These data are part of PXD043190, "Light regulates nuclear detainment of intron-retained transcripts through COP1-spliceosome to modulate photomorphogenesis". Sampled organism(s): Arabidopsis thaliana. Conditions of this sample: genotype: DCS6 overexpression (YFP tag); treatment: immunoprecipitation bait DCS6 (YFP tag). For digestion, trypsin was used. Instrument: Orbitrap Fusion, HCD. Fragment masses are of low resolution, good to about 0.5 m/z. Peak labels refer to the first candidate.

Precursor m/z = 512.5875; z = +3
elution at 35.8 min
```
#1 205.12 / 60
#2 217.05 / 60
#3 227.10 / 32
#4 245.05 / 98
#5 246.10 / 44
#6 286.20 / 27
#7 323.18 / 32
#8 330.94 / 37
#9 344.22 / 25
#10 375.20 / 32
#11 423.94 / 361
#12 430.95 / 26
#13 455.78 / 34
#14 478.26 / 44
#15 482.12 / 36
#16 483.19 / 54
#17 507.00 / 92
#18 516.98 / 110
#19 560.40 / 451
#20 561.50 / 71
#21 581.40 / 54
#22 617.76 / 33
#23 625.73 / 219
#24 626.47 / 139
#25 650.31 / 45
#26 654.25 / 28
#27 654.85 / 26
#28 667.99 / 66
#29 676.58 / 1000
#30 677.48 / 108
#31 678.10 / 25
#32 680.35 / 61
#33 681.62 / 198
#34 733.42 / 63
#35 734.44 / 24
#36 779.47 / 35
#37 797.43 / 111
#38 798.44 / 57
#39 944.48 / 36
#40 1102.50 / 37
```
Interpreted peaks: 286.20 (b3), 330.94 (y5^2+), 375.20 (y3), 423.94 (y7^2+), 507.00 (precursor-H2O^3+), 516.98 (y9^2+ or b10^2+), 560.40 (y10^2+), 581.40 (b11^2+), 625.73 (y11^2+), 676.58 (y12^2+), 681.62 (b13^2+), 944.48 (y8-NH3), 1102.50 (y10-NH3)
Leading candidate: ALTMSADGERESLR
P(correct): 0.99
Chemical formula: C61H106N20O24S
Theoretical neutral mass: 1534.7410 Da
Error: -0.2 ppm
Observed mass: 1534.741 Da
Residues whose order the peaks leave open: A1-L2, S5-D7, G8-E9, R10-E11, S12-L13